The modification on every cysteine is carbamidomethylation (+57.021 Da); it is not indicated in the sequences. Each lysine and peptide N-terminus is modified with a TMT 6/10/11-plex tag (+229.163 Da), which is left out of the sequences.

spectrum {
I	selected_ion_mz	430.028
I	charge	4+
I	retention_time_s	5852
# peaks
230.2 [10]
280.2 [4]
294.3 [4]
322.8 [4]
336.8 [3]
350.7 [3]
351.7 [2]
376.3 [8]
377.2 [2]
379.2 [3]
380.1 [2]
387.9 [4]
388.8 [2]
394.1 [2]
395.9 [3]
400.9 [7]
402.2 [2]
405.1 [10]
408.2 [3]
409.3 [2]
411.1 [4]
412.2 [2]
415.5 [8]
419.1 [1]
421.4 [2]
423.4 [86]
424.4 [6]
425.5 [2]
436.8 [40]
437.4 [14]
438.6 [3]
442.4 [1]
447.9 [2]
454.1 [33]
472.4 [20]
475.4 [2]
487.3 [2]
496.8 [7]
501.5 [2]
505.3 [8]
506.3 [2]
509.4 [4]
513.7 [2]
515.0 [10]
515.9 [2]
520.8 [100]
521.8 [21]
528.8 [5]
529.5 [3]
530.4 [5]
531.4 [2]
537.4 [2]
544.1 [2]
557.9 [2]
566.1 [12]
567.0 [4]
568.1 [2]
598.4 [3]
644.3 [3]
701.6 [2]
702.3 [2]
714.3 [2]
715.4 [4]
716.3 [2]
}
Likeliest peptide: KIGDALREK [firm]
Chemical formula: C68[13C]12H140N17[15N]3O20
Calculated monoisotopic mass: 1716.0866 Da
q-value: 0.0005
From protein: Alpha-aminoadipic semialdehyde dehydrogenase (Aldh7a1, Q64057)
Protein's organism: Rattus norvegicus
Precursor neutral mass: 1716.083 Da
Identified fragments: 423.4: y5^2 | 436.8: b4^2 | 472.4: b5^2 | 566.1: y8^2 | 405.1: b7^3 | 376.3: y1 | 505.3: y2 | 509.4: y7^2 | 387.9: y4^2 | 506.3: y2 iso1 | 377.2: y1 iso1

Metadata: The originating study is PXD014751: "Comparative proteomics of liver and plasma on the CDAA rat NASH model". The sample is from Rattus norvegicus. Experimental condition: strain: Han Wistar (RjHan:WI); time: 12 weeks on diet; diet: CDAA and CSAA animals mixed in one TMT plex. The peptides result from digestion with trypsin. Mass spectrometer Orbitrap Fusion Lumos, fragmentation CID. The fragment scans are low resolution (about ±0.5 m/z).